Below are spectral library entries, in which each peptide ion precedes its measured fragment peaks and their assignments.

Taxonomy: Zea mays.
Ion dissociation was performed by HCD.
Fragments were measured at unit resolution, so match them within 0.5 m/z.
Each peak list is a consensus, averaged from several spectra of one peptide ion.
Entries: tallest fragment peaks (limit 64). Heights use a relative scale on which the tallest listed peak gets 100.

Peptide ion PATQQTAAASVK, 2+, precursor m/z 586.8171
226.1 21
246.2 49 y2+
270.1 65 b3+
287.2 19
333.2 42 y3+
370.0 18 a4+
455.0 20
471.2 41
562.2 13
570.3 27
647.3 100 y7+
648.4 31 y7+ isotope
724.5 25
757.4 32
758.4 49 y8-NH3+
769.5 22 b8+
775.4 82 y8+
776.4 40 y8+ isotope
903.4 43 y9+
909.4 27 b10-H2O+
1005.4 72
1075.5 69 y11+
P(correct): 99%

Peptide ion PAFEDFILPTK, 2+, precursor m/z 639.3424
129.5 11
130.3 6
136.0 7
141.2 61 a2+
147.1 20 y1+
169.1 60 b2+
171.2 7
175.1 6
185.2 5
191.1 6
199.1 9
213.2 5
230.3 7 y2-H2O+
243.2 6
248.2 16 y2+
249.1 6
277.2 8
316.2 15 b3+
327.3 12 y3-H2O+
329.3 12
345.3 100 y3+
346.3 11
358.2 8
376.3 8
392.2 15
417.2 5 a4+
440.3 5 y4-H2O+
445.3 16 b4+
458.4 30 y4+
459.3 6 y4+ isotope
466.4 9
487.3 5
505.3 7
514.3 9
539.2 6
542.3 9 b5-H2O+
543.4 5
560.3 18 b5+
571.5 6 y5+
579.4 8
600.4 7
610.4 5
624.5 6
652.4 9
678.5 10
679.5 8
707.4 18 b6+
718.5 14 y6+
723.5 6
792.5 7 a7+
807.6 9
818.5 5
820.5 12 b7+
833.6 20 y7+
834.6 6 y7+ isotope
919.6 5
920.6 6
933.6 6 b8+
962.6 21 y8+
963.6 6 y8+ isotope
1109.7 42 y9+
1110.7 16 y9+ isotope
1180.7 25 y10+
1181.7 9 y10+ isotope
P(correct): 99%

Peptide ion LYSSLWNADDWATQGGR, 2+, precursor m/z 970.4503
233.2 4
289.2 24 y3+
302.2 9
345.3 8
438.3 4
459.4 5
485.3 5
518.4 36 y5+
758.5 6 y7-NH3+
775.5 71 y7+
1005.5 51 y9+
1006.5 20 y9+ isotope
1076.5 59 y10+
1077.5 23 y10+ isotope
1172.6 5 y11-H2O+
1173.6 18 y11-NH3+
1174.6 8 y11-NH3+ isotope
1190.6 98 y11+
1191.6 53 y11+ isotope
1201.5 4
1359.7 10 y12-NH3+
1376.7 100 y12+
1377.7 60 y12+ isotope
1489.8 12 y13+
1490.8 8 y13+ isotope
1576.8 9 y14+
1663.9 14 y15+
P(correct): 99%

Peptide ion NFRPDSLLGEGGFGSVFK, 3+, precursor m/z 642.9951
129.4 61
130.1 24
136.0 73
137.1 27
141.1 18
147.1 38 y1+
157.1 19
159.1 34
171.1 24
175.1 31
183.2 18
187.1 29
199.3 20
201.2 18
227.1 20
242.2 19
244.2 19 b2-H2O+
260.2 36
262.1 19 b2+
270.2 66
283.1 46
284.2 23
294.3 22 y2+
331.1 18
371.8 21
373.3 37
375.4 20 y3-H2O+
383.3 80
384.3 22
401.6 20
480.5 19 y4+
537.4 32 y5+
561.4 26
562.4 18
599.6 44
600.6 28
625.5 23
630.4 41 b5+
636.5 18
674.4 27
675.5 26
681.6 37
684.2 31
699.6 24
717.5 53 b6+
741.5 24 y7+
742.3 24
787.6 19
788.5 24
798.5 78 y8+
799.5 28 y8+ isotope
802.5 42
812.6 17
830.5 100 b7+
831.6 42 b7+ isotope
833.8 19 y16++
915.8 24
927.7 22
943.6 27 b8+
973.7 42
974.6 69
975.7 18
984.6 67 y10+
1000.6 33 b9+
P(correct): 99%

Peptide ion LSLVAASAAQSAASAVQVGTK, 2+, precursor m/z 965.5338
129.3 22 y1-H2O+
147.1 16 y1+
157.1 23
185.2 20
201.2 24 b2+
205.1 19
213.3 14
233.1 21
248.2 16 y2+
296.3 61 b3-H2O+
300.2 21
305.3 47 y3+
314.3 21 b3+
325.3 22
327.3 14
343.3 15
353.2 44
367.3 14
371.3 28
385.3 31
386.3 15
404.3 35 y4+
424.3 38
436.2 15
439.3 16
440.4 15
442.4 28
454.3 17
456.4 19 a5+
484.4 18 b5+
493.4 17
511.4 22
515.4 22 y5-NH3+
532.4 50 y5+
537.4 14 b6-H2O+
553.4 27
555.4 19 b6+
582.5 19
596.5 17
624.5 28 b7-H2O+
631.5 43 y6+
632.5 16 y6+ isotope
695.6 24 b8-H2O+
702.6 31 y7+
789.6 50 y8+
790.5 19 y8+ isotope
860.6 48 y9+
931.6 40 y10+
932.6 20 y10+ isotope
1018.7 87 y11+
1019.6 26 y11+ isotope
1129.7 29 y12-NH3+
1146.7 49 y12+
1147.8 23 y12+ isotope
1217.7 100 y13+
1218.7 39 y13+ isotope
1288.8 56 y14+
1289.8 16 y14+ isotope
1375.8 72 y15+
1376.8 34 y15+ isotope
1446.9 48 y16+
1447.9 26 y16+ isotope
1517.9 35 y17+
1518.9 23 y17+ isotope
P(correct): 99%